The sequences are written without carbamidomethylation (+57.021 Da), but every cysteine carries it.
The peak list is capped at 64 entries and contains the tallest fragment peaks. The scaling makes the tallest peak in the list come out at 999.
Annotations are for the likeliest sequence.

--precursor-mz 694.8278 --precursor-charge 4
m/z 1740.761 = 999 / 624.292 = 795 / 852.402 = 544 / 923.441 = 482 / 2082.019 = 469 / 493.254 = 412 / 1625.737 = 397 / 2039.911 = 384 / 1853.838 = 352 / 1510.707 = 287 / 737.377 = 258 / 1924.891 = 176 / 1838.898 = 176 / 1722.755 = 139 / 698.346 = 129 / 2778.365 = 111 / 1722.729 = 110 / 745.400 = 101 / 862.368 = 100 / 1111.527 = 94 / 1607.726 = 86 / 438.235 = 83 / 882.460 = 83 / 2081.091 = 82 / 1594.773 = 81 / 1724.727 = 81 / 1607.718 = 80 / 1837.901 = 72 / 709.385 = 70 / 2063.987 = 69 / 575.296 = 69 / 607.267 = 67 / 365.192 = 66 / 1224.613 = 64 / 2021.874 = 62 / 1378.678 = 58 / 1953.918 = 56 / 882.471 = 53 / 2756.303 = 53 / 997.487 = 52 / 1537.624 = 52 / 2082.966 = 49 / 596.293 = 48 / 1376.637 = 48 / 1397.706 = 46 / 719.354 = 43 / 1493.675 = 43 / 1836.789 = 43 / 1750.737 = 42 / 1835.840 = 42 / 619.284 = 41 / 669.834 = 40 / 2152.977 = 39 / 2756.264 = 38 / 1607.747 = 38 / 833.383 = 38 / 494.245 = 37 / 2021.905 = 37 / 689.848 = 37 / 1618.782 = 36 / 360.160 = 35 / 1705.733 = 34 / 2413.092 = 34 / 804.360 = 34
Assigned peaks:
438.24,y(4)
575.30,y(5)
745.40,y(7)
882.46,y(8)
997.49,y(9)
1111.53,y(10)
1224.61,y(11)
669.83,y(12)(2+)
698.35,y(13)(2+)
1510.71,y(14)
1625.74,y(15)
1740.76,y(16)
1853.84,y(17)
1924.89,y(18)
2039.91,y(19)
2152.98,y(20)
365.19,b(3)
493.25,b(4)
624.29,b(5)
737.38,b(6)
852.40,b(7)
923.44,b(8)
833.38,b(15)(2+)
1493.68,y(14)-17
1607.72,y(15)-18
804.36,y(15)-18(2+)
1722.76,y(16)-18
862.37,y(16)-17(2+)
1835.84,y(17)-18
2021.91,y(19)-18
607.27,b(5)-17
709.39,a(6)
360.16,internal MID
Proposed peptide: HNLQMIDALDDDGNLNDHGLHYAGK
Reliability: near certain, 99%
Modified residues: none
Chemical formula: C117H178N36O41S
Theoretical neutral mass: 2775.2671 Da
Mass error: +5.4 ppm
Explained intensity: 74%
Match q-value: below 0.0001
Species: Chryseobacterium nematophagum

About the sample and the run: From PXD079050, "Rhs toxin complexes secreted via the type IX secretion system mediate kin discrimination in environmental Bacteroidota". The sample was taken from Chryseobacterium nematophagum. Conditions of this sample: material: culture supernatant (secreted proteins); time: overnight culture; extract: TCA precipitation. The proteins had been digested by trypsin. Acquisition instrument: timsTOF HT.